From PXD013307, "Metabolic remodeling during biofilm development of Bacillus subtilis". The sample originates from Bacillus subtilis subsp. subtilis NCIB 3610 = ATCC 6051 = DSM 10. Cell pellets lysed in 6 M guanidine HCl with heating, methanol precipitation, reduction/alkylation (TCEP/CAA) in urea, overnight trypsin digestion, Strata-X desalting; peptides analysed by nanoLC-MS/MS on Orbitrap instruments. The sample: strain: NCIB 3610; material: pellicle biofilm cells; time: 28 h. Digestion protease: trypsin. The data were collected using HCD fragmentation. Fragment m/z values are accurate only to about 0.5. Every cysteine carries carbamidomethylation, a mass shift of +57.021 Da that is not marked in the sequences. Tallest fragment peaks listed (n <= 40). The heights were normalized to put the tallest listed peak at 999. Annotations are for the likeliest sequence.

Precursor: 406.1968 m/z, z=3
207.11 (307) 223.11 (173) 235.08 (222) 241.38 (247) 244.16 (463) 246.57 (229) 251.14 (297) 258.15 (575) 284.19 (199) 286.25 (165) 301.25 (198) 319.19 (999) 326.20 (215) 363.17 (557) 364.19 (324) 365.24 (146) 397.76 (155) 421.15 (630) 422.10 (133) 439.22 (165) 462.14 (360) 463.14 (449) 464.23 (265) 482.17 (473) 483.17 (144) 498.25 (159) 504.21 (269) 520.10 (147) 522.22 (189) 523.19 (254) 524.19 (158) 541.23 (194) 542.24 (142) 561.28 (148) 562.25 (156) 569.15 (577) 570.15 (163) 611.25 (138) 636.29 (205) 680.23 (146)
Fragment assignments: y3 319.19 | y4 482.17 | y5 569.15 | b2 235.08 | b3 421.15 | b9^2+ 522.22 | y6-17 680.23 | a2 207.11 | b3 isotope 422.10 | y4 isotope 483.17 | y5 isotope 570.15
Rank 1: YAWVQSYGSR
Est. probability: 0.99
Share of listed intensity explained: 36%; Backbone bonds with an ion: 6 of 9; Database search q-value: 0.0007; Observed mass: 1215.569 Da